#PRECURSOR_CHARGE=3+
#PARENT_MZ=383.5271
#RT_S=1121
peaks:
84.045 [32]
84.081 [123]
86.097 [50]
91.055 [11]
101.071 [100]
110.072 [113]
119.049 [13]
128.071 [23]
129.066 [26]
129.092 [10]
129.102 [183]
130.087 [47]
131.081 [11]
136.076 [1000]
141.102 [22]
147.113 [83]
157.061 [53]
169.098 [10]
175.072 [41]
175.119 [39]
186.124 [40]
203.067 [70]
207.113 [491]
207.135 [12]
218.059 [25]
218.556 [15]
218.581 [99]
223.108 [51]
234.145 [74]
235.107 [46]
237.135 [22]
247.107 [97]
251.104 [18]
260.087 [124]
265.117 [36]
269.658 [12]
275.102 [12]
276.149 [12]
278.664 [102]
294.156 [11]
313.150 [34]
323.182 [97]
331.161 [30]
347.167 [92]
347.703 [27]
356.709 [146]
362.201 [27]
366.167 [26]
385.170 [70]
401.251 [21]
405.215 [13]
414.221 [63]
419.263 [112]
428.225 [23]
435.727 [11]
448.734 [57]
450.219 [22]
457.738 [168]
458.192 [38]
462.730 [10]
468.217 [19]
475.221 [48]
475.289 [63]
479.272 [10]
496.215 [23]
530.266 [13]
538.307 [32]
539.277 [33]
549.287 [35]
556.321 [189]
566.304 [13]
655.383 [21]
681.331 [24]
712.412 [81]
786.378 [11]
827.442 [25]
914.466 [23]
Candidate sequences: {"AYSDGVHK[+57.0215]SK": 0.90}
Mods: carbamidomethylation on K8
Chemical formula: C49H77N15O17
Calculated mass: 1147.5622 Da
Backbone bonds with an ion: 9 of 9
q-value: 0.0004
Order not shown by the fragments: none
Explained peaks:
  84.081 imm. K-NH3
  110.072 imm. H
  129.102 y1-H2O
  130.087 y1-NH3
  136.076 imm. Y
  147.113 y1
  175.072 int(SD-CO)
  203.067 int(SD)
  207.113 a2
  223.108 int(YS-CO)
  234.145 y2
  235.107 b2
  237.135 int(VH)
  251.104 int(YS)
  260.087 int(SDG)
  269.658 y4-H2O^2
  278.664 y4^2
  294.156 int(GVH)
  323.182 int(HK[+57.0215])
  347.703 y6-H2O^2
  356.709 y6^2
  401.251 y3-H2O
  405.215 y7-H2O^2
  414.221 y7^2
  419.263 y3
  448.734 y8-H2O^2
  457.738 y8^2
  479.272 int(GVHK[+57.0215])
  530.266 y9-H2O^2
  538.307 y4-H2O
  539.277 y9^2
  556.321 y4
  655.383 y5
  712.412 y6
  827.442 y7
  914.466 y8

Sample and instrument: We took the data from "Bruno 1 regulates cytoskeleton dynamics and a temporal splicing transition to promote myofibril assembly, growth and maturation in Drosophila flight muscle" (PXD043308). organism=Drosophila melanogaster. Recorded for this sample: material: flight muscle. The digest was prepared with trypsin. Peptides were fragmented with HCD and the spectra were recorded on Q Exactive HF.